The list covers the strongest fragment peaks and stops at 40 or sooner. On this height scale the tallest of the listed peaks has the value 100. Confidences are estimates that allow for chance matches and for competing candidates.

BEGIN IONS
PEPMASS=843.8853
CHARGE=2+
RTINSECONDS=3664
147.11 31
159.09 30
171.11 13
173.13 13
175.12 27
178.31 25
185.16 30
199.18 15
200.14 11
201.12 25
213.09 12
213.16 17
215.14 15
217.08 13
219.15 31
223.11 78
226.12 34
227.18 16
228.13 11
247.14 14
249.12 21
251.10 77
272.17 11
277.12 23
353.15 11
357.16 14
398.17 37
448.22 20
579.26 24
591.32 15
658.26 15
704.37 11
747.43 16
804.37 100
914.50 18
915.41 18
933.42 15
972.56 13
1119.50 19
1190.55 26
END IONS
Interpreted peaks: y1 +K (147.11); y3 +WN(+0.98) (448.22); y4 +M (579.26); y6 +PQ (804.37); y7 +E (933.42); y8 +W (1119.50); y9 +A (1190.55); b2 +SY (251.10); b3 +F (398.17); y7-H2O (915.41); a2 (223.11); int(VA) (171.11); int(FV-CO) (219.15); int(PQ) (226.12); int(FV) (247.14); int(PQM) (357.16); int(PQMWN(+0.98)) (658.26); imm(W) (159.09)
Assignment: SYFVAWEPQMWN(+0.98)K (98%)
Molecular formula: C81H107N17O21S
Theoretical neutral mass: 1685.7548 Da
Bonds covered: 9 of 12
Neutral mass: 1685.756 Da
Stretches of unproven order: S1-Y2, P8-Q9, W11-N12

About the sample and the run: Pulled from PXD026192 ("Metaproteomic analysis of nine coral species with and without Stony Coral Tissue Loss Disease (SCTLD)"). Conditions of this sample: organism: Pseudodiploria clivosa; material: coral nubbin (tissue with skeleton). The digestion used trypsin. Acquired on Orbitrap Fusion Lumos.